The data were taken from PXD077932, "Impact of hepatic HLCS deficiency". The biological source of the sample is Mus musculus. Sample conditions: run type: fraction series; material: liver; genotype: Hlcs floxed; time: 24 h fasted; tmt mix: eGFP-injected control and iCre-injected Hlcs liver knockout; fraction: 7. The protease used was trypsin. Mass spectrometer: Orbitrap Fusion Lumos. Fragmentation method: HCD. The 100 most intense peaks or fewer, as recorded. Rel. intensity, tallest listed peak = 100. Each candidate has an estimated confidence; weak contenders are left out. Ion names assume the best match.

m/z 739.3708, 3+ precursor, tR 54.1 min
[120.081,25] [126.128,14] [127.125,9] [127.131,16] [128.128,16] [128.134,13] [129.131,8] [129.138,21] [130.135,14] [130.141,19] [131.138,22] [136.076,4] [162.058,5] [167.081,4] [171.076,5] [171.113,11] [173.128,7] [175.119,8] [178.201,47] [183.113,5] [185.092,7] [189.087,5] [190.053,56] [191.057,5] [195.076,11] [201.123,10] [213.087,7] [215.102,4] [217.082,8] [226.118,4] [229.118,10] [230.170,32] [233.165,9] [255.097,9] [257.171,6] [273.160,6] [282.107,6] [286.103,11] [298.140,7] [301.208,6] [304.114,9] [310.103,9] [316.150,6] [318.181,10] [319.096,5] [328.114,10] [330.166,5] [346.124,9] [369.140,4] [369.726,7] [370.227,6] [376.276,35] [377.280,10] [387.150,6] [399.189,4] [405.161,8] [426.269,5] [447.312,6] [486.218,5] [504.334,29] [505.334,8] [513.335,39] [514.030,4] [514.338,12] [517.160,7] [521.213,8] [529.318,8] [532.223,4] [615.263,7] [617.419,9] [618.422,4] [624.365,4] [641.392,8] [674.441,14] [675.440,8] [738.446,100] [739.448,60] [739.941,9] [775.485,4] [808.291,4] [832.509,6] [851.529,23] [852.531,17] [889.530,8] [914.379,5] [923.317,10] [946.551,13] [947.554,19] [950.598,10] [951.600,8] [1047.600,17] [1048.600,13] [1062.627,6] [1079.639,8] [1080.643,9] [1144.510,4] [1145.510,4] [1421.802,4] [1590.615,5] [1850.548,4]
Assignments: y1 +K[+229.1629] 376.276; y2 +H 513.335; y2++ 257.171; y3 +Q 641.392; y4++ +P 369.726; y5 +L 851.529; y5++ 426.269; y6 +V 950.598; y7 +E 1079.639; b1 +[+42.0106]-M[+15.9949] 190.053; b2 +E 319.096; y3-NH3 624.365; b2-CH4SO 255.097; b4-H2O 517.160; a1 162.058; int. TSD-H2O 286.103; int. TDV-H2O 298.140; int. TSD 304.114; int. TDV 316.150; int. ETD-H2O 328.114; int. TVE 330.166; int. ETD 346.124; int. TSDT 405.161; tag ion 230.170; reporter 126.128; reporter 127.125; reporter 127.131; reporter 128.128; reporter 128.134; reporter 129.131; reporter 129.138; reporter 130.135; reporter 130.141; reporter 131.138; b1 isotope 191.057; y4++ isotope 370.227; y1 isotope 377.280; y2 isotope 514.338; y5 isotope 852.531; y6 isotope 951.600; y7 isotope 1080.643
Candidate sequences:
1. [+42.0106]-M[+15.9949]ETDVTSDTVEVLPQHK[+229.1629] (confidence 0.99)
Modifications: acetylation on the N-terminus, oxidation on M1 and a TMT 6/10/11-plex tag on K17
Monoisotopic mass: 2215.0881 Da
Error: +1.1 ppm
Bonds covered: 9 of 16
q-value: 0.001
Source protein: Acyl-CoA dehydrogenase family member 11 (Acad11, Q80XL6)
Location: 1-17